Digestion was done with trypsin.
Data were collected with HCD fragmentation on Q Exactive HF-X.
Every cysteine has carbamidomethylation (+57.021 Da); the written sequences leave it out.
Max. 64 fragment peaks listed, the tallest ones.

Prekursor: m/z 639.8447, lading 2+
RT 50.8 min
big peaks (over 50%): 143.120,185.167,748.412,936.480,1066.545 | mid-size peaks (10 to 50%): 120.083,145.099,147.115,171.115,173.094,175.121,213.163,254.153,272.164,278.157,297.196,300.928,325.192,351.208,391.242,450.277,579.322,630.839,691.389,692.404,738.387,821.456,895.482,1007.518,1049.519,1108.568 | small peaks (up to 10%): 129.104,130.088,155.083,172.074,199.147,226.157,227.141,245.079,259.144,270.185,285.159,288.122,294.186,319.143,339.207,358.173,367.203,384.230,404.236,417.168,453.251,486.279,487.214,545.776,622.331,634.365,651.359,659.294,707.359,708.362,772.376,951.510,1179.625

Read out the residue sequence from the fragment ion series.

A precursor at m/z 639.8447 with charge 2+ means a neutral mass of 1277.675 Da.

Take water plus a proton (19.018) as the start and read the y series from the C-terminus:
y1 147.115: +128.097 = K
y2 294.186: +147.071 = F
y3 351.208: +57.022 = G
y4 450.277: +99.069 = V
y5 579.322: +129.045 = E
y6 692.404: +113.082 = L/I
y7 821.456: +129.052 = E
y8 936.480: +115.024 = D
y9 1007.518: +71.038 = A
y10 1108.568: +101.050 = T
Beyond the last y ion, up to the whole peptide (MH+): 170.11 = a gap (could be A + V, or G + L/I, in either order)

From a start of one proton (1.007), the b ions read from the N-terminal end:
b2 171.115: +170.108 = a gap (could be A + V, or G + L/I, in either order)
b3 272.164: +101.049 = T

Sequence with mass gaps: {170.108}TADELEVGFK. L is written for L/I.

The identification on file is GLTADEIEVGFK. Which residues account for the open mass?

170.108 = GL (calculated 170.106)
Calculated mass 1277.650 Da; observed 1277.675 Da.

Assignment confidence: 0.99
Fragment annotation: F immonium at 120.08 | y1-H2O at 129.10 | y1-NH3 at 130.09 | a2 at 143.12 | internal TA-CO at 145.10 | y1 at 147.12 | internal TA-H2O at 155.08 | b2 at 171.12 | internal TA at 173.09 | internal DE at 245.08 | b3-H2O at 254.15 | b3 at 272.16 | internal TAD at 288.12 | y2 at 294.19 | b4-H2O at 325.19 | y3 at 351.21 | internal TADE at 417.17 | y4 at 450.28 | internal DEIE at 487.21 | y5 at 579.32 | prec-H2O^2+ at 630.84 | y6 at 692.40 | y7 at 821.46 | y8 at 936.48 | y9 at 1007.52 | y10 at 1108.57